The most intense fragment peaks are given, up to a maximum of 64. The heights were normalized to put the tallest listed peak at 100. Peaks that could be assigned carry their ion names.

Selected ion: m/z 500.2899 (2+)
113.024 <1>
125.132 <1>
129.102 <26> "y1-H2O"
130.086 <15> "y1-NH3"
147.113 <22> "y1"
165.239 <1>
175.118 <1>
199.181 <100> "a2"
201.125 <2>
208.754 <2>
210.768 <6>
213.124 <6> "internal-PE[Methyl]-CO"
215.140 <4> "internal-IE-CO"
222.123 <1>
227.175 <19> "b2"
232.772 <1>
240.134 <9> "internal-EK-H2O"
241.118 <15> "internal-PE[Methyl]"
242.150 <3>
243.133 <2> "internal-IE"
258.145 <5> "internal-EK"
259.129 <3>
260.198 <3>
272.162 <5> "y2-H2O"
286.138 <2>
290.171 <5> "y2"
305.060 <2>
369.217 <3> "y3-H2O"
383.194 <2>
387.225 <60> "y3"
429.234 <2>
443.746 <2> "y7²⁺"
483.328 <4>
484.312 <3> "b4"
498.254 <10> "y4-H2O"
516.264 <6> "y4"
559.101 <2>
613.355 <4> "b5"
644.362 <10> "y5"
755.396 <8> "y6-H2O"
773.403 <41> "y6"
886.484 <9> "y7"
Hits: {"LIEKEPE[Methyl]K": "fairly high, 90%"}
Precursor mass error: +0.4 ppm
From protein: NAD-dependent malic enzyme 1 (mleA, P54572)
Protein positions: 122-129

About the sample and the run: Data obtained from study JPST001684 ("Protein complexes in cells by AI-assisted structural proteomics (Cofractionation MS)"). Biological source: Bacillus subtilis subsp. subtilis str. 168. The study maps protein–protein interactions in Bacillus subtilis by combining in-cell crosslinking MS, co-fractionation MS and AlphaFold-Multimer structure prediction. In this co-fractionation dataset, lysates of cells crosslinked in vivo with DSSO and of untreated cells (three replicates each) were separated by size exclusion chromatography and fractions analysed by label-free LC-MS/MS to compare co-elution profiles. Conditions of this sample: strain: 168. The protease here was trypsin. The spectra were recorded on Q Exactive.